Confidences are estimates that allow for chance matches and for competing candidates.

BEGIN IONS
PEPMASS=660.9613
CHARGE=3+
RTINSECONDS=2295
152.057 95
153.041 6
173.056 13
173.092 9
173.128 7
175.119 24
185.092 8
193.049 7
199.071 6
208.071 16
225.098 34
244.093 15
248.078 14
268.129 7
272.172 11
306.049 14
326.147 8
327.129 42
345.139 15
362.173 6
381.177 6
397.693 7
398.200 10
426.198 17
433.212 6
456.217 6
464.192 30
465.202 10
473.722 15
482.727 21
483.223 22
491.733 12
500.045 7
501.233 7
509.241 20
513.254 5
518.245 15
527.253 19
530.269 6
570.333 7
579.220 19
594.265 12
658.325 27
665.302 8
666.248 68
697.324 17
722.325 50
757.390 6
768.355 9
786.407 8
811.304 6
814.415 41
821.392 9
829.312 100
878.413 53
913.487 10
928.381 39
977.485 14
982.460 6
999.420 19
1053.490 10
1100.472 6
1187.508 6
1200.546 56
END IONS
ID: SHTKGDAPSTAVYSDC(cam)ER
Conf.: 0.99
Competing matches: nothing close
Theoretical neutral mass: 1979.8643 Da; Precursor error: -1.1 ppm; Explained intensity: 45%; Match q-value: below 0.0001; From protein: DUF1643 domain-containing protein (SPO3838, Q5LLT3); Position in protein: 5-22; Species: Ruegeria pomeroyi; Stretches of unproven order: S1-H2, K4-A7, C16-E17
Interpreted peaks: 175.119 y(1), 464.192 y(3), 579.220 y(4), 666.248 y(5), 829.312 y(6), 928.381 y(7), 999.420 y(8), 1100.472 y(9), 1187.508 y(10), 225.098 b(2), 326.147 b(3), 697.324 b(7), 397.693 b(8) 2+, 982.460 b(10), 491.733 b(10) 2+, 1053.490 b(11), 527.253 b(11) 2+, 658.325 b(13) 2+, 811.304 y(6)-H2O, 482.727 b(10)-H2O 2+, 483.223 b(10)-NH3 2+, 518.245 b(11)-H2O 2+, 173.092 int. TA, 185.092 int. PS, 465.202 int. VYSD
Looks chimeric with: DGATVGVGAGQM(ox)SR (2+), giving 173.056 b(2), 244.093 b(3), 345.139 b(4), 501.233 b(6), 594.265 y(5), 665.302 y(6), 722.325 y(7), 821.392 y(8), 878.413 y(9), 977.485 y(10)

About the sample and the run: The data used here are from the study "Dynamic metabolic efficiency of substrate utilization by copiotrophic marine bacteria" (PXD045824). Species in the dataset: Alteromonas macleodii and Ruegeria pomeroyi DSS-3. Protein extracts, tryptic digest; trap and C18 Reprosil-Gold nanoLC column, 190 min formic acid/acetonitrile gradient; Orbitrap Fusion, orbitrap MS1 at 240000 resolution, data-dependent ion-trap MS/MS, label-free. Sample conditions: strain: DSS-3; material: cells; medium: glucose + acetate. Enzyme: trypsin. Measurements were performed with Orbitrap Fusion as the instrument.